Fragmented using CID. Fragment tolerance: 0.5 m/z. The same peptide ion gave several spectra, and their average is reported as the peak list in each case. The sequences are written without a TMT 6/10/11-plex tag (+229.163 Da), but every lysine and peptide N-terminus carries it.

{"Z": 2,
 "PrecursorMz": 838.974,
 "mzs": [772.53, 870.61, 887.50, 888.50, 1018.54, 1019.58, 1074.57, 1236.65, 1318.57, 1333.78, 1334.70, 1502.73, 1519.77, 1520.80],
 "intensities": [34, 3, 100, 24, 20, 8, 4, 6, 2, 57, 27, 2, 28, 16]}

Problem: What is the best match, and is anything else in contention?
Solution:
* NPAFLDWEVK [very strong, 99%]

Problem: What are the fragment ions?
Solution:
772.53 → b(5)
870.61 → b(6)-NH3
887.50 → b(6)
1018.54 → y(6)
1019.58 → y(6) iso1
1236.65 → y(8)
1333.78 → y(9)
1334.70 → y(9) iso1

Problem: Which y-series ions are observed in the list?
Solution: y6, y8 and y9.

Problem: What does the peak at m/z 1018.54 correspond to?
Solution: m/z 1018.54 is identified as y(6), representing the last 6 residues (LDWEVK), charge 1+.

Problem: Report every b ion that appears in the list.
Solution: b5 and b6.